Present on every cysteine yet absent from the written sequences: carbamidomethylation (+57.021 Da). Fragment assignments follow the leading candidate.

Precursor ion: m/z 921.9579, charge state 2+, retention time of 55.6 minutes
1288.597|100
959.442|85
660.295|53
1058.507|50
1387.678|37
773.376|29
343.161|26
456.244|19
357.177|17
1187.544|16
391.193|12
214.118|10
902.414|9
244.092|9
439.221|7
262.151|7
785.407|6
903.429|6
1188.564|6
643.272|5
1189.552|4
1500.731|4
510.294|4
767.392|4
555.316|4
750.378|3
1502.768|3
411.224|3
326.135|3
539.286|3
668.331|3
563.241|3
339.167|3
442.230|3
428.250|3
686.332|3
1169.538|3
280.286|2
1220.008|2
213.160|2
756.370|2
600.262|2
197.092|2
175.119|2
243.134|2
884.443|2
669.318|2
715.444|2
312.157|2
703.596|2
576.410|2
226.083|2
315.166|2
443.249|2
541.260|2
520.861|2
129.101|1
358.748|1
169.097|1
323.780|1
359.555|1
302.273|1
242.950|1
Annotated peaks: y1 +R at 175.119; y2 +S at 262.151; y3 +E at 391.193; y5 +GD at 563.241; y6 +P at 660.295; y7 +L at 773.376; y8 +E at 902.414; y9 +G at 959.442; y10 +V at 1058.507; y11 +E at 1187.544; y12 +T at 1288.597; y13 +V at 1387.678; b2 +VN at 214.118; b3 +E at 343.161; b4 +L at 456.244; b5 +V at 555.316; b7 +TE at 785.407; y6-NH3 at 643.272; y11-H2O at 1169.538; b2-NH3 at 197.092; b3-NH3 at 326.135; b4-NH3 at 439.221; b7-H2O at 767.392; a3 at 315.166; a4 at 428.250; internal-LV at 213.160; internal-NE-H2O at 226.083; internal-EL at 243.134; internal-NE at 244.092; internal-NEL-H2O at 339.167; internal-NEL at 357.177; internal-ELVT at 443.249
Shortlist:
  VNELVTEVGELPGDESR - secure, 99%
PTMs: none
Error: +0.3 ppm
Bonds covered: 14 of 16
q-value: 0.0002
Protein's organism: Candida albicans
Neutral mass: 1841.901 Da
Stretches of unproven order: V1-N2, G13-D14

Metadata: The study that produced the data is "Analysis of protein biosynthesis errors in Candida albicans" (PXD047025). Derived from Candida albicans. Sample conditions: strain: T0; genotype: wild type; material: cells; medium: YPD; time: exponential phase (OD 1.0-1.5). Enzyme: trypsin. Mass spectrometer: Q Exactive.